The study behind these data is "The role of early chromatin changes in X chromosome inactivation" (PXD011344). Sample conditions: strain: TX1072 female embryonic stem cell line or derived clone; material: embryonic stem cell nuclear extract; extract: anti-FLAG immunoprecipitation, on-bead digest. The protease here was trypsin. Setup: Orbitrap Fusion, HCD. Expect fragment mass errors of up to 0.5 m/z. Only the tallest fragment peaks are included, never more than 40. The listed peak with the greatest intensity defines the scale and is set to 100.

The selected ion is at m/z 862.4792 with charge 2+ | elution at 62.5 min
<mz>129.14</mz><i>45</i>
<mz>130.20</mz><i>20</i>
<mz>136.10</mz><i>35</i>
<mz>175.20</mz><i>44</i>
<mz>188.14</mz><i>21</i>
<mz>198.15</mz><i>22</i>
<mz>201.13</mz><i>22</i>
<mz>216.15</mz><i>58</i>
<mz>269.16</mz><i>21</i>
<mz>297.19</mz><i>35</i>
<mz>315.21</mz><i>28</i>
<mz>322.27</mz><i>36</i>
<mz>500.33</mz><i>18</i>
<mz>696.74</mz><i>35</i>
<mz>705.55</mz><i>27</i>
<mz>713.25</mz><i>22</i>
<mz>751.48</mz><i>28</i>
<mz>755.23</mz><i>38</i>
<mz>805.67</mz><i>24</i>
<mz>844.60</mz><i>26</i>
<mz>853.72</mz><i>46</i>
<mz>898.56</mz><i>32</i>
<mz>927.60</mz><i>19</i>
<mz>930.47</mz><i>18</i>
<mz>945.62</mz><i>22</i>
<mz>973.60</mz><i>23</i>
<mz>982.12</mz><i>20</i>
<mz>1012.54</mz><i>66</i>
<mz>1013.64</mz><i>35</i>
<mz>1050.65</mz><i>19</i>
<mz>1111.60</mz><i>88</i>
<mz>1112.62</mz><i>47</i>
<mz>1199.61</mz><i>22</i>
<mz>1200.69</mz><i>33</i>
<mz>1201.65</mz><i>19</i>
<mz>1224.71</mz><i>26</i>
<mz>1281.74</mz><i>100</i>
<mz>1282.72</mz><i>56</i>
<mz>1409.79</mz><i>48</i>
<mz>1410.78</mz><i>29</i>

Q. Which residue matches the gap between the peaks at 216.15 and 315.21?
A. The spacing comes out at 99.06. That corresponds to valine (V), residue mass 99.07.

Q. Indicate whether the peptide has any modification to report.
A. Negative.

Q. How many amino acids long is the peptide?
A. Its length is 15 residues.

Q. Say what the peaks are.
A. y6 751.48; y7 898.56; y8 1012.54; y9 1111.60; y10 1224.71; y11 1281.74; y12 1409.79; y12++ 705.55; y13++ 755.23; y14++ 805.67; b2 216.15; b3 315.21; b5 500.33; b9 973.60; y1-H2O 129.14; b2-H2O 198.15; b3-H2O 297.19; a2 188.14; a9 945.62; precursor-H2O++ 853.72; immonium Y 136.10; y8 iso1 1013.64; y9 iso1 1112.62; y11 iso1 1282.72; y12 iso1 1410.78

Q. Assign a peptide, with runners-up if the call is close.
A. NTVQGIVNFYTALRK
Assignment confidence: 0.99

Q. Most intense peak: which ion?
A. The ion at m/z 1281.74 is y11, corresponding to the last 11 residues (GIVNFYTALRK), charge 1+.